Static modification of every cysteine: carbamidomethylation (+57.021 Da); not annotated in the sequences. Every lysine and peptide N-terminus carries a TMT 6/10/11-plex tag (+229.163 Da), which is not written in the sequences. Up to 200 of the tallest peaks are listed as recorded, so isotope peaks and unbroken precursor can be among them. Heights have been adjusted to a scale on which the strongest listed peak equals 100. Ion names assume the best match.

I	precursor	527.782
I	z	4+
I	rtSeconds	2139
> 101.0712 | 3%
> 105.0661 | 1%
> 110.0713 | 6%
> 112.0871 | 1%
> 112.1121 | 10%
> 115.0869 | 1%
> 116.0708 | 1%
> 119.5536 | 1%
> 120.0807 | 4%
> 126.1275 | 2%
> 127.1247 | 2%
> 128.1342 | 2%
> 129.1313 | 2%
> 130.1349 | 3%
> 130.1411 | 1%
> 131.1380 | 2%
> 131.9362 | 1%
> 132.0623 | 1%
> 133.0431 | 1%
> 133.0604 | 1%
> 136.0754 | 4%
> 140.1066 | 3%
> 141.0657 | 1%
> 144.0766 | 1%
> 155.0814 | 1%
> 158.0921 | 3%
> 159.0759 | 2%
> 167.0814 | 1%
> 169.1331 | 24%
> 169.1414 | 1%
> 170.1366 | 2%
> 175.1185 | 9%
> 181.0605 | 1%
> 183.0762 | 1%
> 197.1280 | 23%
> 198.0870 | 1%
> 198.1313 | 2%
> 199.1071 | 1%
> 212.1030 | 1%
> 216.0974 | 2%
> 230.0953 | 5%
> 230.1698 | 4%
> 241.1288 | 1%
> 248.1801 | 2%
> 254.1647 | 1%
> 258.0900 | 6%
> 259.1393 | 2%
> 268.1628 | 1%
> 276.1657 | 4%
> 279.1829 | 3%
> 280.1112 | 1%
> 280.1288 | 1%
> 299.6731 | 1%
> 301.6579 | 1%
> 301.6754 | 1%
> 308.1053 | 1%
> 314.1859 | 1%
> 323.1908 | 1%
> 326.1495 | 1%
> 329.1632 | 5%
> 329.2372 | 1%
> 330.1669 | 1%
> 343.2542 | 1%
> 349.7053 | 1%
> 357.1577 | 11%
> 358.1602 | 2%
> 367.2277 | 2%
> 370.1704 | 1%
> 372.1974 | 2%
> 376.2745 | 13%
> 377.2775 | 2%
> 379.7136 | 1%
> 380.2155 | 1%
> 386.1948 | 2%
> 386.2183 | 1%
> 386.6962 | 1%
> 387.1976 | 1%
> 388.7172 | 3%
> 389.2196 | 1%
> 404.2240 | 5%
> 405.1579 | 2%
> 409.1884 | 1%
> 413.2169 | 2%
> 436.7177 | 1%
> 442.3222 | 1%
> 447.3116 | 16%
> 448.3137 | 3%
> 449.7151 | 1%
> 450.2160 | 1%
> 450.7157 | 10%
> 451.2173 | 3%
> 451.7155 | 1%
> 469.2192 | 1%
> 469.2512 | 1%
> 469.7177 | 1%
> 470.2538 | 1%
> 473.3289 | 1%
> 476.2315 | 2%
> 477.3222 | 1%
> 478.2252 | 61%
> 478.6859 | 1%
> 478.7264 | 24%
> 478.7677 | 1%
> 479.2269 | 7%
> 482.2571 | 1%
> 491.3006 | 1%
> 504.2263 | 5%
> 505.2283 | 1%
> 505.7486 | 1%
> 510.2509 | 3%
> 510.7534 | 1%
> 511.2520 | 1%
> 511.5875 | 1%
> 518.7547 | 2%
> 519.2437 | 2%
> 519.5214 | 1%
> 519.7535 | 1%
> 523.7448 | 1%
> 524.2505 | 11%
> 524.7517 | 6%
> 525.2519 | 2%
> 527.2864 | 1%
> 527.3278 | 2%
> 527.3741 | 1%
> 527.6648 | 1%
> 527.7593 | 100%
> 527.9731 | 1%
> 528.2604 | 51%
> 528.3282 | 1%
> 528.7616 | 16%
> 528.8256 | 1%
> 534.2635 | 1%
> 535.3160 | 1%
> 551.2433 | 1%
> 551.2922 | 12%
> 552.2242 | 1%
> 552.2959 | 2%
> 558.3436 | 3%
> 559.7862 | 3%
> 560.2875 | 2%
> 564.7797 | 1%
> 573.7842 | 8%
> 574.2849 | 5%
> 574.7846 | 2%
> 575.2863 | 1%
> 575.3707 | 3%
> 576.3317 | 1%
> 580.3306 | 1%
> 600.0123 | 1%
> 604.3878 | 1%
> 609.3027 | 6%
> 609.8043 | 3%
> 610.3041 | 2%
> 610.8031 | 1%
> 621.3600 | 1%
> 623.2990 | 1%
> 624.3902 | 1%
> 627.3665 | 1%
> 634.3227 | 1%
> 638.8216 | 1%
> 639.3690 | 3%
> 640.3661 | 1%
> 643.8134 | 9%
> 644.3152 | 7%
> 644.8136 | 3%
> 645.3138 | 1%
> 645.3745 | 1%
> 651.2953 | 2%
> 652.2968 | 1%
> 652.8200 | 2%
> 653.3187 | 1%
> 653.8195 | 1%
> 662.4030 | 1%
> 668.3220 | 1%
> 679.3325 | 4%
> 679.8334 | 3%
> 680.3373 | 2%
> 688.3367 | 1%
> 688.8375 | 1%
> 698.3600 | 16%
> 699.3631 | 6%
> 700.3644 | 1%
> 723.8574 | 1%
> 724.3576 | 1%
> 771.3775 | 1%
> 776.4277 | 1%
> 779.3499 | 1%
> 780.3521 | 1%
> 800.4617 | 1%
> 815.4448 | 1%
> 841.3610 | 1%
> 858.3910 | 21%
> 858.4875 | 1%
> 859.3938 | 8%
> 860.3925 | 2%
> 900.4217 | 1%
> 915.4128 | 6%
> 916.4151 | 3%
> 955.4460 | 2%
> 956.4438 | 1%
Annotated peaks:
y2: 447.3116
y1: 376.2745
b6++: 524.2505
b5++: 450.7157
b9-H2O++: 643.8134
b7++: 573.7842
b9-H2O++ isotope: 644.3152
b6++ isotope: 524.7517
immonium H: 110.0713
b8++: 609.3027
b7++ isotope: 574.2849
immonium F: 120.0807
b10-H2O++: 679.3325
tag ion: 230.1698
b5++ isotope: 451.2173
b8++ isotope: 609.8043
b10-H2O++ isotope: 679.8334
y3-NH3: 558.3436
b9-H2O++ 2nd isotope: 644.8136
y2 isotope: 448.3137
tag reporter: 130.1349
immonium Q: 101.0712
y3: 575.3707
b9++: 652.8200
tag reporter: 128.1342
b6++ 2nd isotope: 525.2519
tag reporter: 126.1275
tag reporter: 127.1247
b4++: 386.1948
tag reporter: 129.1313
y1 isotope: 377.2775
tag reporter: 131.1380
b7++ 2nd isotope: 574.7846
b10-H2O++ 2nd isotope: 680.3373
b8++ 2nd isotope: 610.3041
tag reporter: 130.1411
y4: 662.4030
y4-NH3++: 323.1908
b9++ isotope: 653.3187
b4++ isotope: 386.6962
b5++ 2nd isotope: 451.7155
y4-NH3: 645.3745
b9-H2O++ 3rd isotope: 645.3138
immonium C(cam): 133.0431
b11++: 723.8574
b7++ 3rd isotope: 575.2863
b7-H2O++: 564.7797
b4: 771.3775
b9++ 2nd isotope: 653.8195
b10++: 688.3367
b3: 634.3227
b10++ isotope: 688.8375
b1: 343.2542
b5: 900.4217
b11++ isotope: 724.3576
b8++ 3rd isotope: 610.8031
Candidate sequences:
1) ICMHEFVASAASQAK (0.99)
Modifications: only the fixed ones
Calculated mass: 2107.0960 Da
Matched intensity: 24%
Bonds covered: 13 of 14
Observed mass: 2107.099 Da

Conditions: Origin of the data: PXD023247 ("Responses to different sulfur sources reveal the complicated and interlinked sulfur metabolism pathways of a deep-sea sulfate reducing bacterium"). The biological source of the sample is Oceanidesulfovibrio marinus. The sample: run type: fraction series; strain: CS1; material: cells. Digestion protease: trypsin. The fragmentation method was HCD, and the measurements were made on Q Exactive Plus.